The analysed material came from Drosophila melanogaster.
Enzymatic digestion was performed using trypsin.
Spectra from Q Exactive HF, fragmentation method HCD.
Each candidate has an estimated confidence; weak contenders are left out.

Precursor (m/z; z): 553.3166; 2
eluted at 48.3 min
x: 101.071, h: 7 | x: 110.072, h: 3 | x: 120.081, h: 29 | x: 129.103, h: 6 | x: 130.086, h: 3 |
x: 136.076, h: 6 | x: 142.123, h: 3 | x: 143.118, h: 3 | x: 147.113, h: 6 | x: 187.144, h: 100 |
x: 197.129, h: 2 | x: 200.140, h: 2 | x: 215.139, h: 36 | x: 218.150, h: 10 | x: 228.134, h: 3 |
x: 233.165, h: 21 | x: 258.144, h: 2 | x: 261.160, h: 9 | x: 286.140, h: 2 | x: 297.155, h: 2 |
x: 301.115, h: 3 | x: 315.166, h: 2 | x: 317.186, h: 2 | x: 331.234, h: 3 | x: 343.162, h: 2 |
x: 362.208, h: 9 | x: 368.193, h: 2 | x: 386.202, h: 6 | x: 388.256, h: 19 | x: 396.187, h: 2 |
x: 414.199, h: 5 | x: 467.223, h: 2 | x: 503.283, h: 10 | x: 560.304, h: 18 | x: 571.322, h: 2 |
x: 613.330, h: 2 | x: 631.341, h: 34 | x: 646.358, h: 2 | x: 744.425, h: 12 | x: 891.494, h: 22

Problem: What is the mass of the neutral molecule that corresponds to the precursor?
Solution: Computed: 1104.619 Da. Method: (m/z − 1.00728) × 2.

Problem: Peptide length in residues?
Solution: 11 amino acid residues.

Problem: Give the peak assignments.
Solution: 147.113 (y1 +K); 218.150 (y2 +A); 331.234 (y3 +L); 388.256 (y4 +G); 503.283 (y5 +N[+0.9840]); 560.304 (y6 +G); 631.341 (y7 +A); 744.425 (y8 +L); 891.494 (y9 +F); 215.139 (b2 +TI); 362.208 (b3 +F); 129.103 (y1-H2O); 130.086 (y1-NH3); 200.140 (y2-H2O); 197.129 (b2-H2O); 187.144 (a2); 233.165 (internal IF-CO); 261.160 (internal IF); 286.140 (internal N[+0.9840]GL); 301.115 (internal AGN[+0.9840]G); 343.162 (internal GN[+0.9840]GL); 120.081 (imm(F))

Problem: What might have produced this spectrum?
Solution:
#1 TIFLAGN[+0.9840]GLAK, 0.99

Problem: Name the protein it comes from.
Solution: LD14924p (Nxf3, Q8IQK4), residues 284 to 294.

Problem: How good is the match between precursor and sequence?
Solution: Calculated m/z: 553.3162; error: +0.7 ppm.

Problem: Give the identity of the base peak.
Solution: mz=187.144; ion=a2; description=the first 2 residues (TI), charge 1+, minus CO

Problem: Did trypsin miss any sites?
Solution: Zero missed sites.